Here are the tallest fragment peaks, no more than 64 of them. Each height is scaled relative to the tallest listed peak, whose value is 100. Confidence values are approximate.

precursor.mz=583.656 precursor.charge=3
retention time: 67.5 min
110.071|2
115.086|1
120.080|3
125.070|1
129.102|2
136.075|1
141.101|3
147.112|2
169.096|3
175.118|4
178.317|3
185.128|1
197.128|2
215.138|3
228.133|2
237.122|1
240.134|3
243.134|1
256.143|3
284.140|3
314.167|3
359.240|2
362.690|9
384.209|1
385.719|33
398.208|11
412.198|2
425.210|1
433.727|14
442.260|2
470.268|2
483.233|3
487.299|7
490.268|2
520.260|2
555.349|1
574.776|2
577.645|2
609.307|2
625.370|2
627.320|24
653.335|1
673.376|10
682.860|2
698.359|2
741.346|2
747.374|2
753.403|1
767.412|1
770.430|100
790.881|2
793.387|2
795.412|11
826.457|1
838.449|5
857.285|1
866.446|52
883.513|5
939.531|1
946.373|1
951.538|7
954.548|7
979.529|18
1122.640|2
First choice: GRANIDPAAIPWQAIR
Est. probability: 0.99
Lower-ranked matches: none found
Mods: none
Chemical formula: C78H125N25O21
Share of listed intensity explained: 88%
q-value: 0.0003
Observed mass: 1747.946 Da
Stretches of unproven order: G1-D6, A14-I15
Fragment assignments:
- 141.101: internal PA-CO
- 169.096: internal PA
- 175.118: y1
- 185.128: internal AI
- 228.133: internal NI
- 240.134: internal PAA
- 256.143: internal PW-CO
- 284.140: internal PW
- 314.167: b6 2+
- 359.240: y3
- 362.690: b7 2+
- 385.719: y6 2+
- 398.208: b8 2+
- 412.198: internal PWQ
- 425.210: b9-NH3 2+
- 433.727: b9 2+
- 442.260: y7 2+
- 470.268: y4-NH3
- 483.233: internal PWQA
- 487.299: y4
- 490.268: b10 2+
- 609.307: b6-H2O
- 627.320: b6
- 673.376: y5
- 753.403: y6-NH3
- 767.412: a8
- 770.430: y6
- 795.412: b8
- 838.449: a9
- 866.446: b9
- 883.513: y7
- 951.538: a10
- 954.548: y8
- 979.529: b10
- 1122.640: y10

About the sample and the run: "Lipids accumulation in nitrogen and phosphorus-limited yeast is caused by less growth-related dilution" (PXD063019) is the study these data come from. Species in the dataset: Yarrowia lipolytica and Rhodotorula toruloides. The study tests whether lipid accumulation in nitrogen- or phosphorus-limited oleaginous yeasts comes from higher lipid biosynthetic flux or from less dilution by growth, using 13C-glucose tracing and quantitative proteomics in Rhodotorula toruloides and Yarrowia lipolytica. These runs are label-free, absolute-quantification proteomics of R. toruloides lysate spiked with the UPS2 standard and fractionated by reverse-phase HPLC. Cleaved with trypsin. How were the ions fragmented? By HCD.